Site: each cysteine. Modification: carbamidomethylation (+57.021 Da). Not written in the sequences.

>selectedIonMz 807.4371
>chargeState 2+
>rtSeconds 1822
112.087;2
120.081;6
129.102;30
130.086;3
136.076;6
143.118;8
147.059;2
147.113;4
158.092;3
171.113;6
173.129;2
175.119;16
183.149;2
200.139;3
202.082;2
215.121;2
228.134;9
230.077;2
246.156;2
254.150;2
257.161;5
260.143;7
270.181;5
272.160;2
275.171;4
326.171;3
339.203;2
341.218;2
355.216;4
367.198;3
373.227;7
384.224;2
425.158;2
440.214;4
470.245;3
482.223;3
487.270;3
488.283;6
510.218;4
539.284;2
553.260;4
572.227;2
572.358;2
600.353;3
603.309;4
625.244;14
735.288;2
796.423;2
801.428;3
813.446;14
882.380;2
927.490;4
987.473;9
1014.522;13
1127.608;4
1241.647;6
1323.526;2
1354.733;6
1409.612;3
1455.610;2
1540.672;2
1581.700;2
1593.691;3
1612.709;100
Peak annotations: y1 147.113; y2 275.171; y4 488.283; y5 603.309; y7 813.446; y8 927.490; y9 1014.522; y10 1127.608; y11 1241.647; y12 1354.733; b2 260.143; b3 373.227; b4 487.270; b5 600.353; b7 801.428; y1-H2O 129.102; y1-NH3 130.086; y2-H2O 257.161; y7-NH3 796.423; b3-H2O 355.216; b4-NH3 470.245; a5 572.358; internal PLN(+0.98) 326.171; internal LNI 341.218; internal NPLN(+0.98) 440.214; internal PLN(+0.98)NV 539.284
Hits:
- MKLNISNPLN(+0.98)NVQK (confidence 0.98)
Mods: deamidation on N10 | Calculated mass: 1612.8607 Da | Intensity explained: 38% | Cleavages seen: 10 of 13 | Protein: 40S ribosomal protein S6 (PF3D7_1342000, Q8IDR9) | Precursor neutral mass: 1612.860 Da | Stretches of unproven order: M1-K2, P8-L9, N11-V12

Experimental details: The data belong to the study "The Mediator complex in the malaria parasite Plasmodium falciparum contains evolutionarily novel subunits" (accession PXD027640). Sample from Plasmodium falciparum 3D7. The study asks whether Plasmodium falciparum has a Mediator complex. It identifies interaction partners of the conserved Mediator subunit PfMed31 by co-immunoprecipitation of HA-tagged PfMed31 from parasites, followed by mass spectrometry. Only one pull-down run is deposited. Co-immunoprecipitation of HA-tagged PfMed31 from P. falciparum 3D7 parasites; bound proteins analysed by LC-MS/MS on a Q Exactive. Experimental condition: strain: 3D7; genotype: PfMed31 HA-tagged; treatment: bait: PfMed31-HA. The protease here was trypsin. Mass spectrometer: Q Exactive.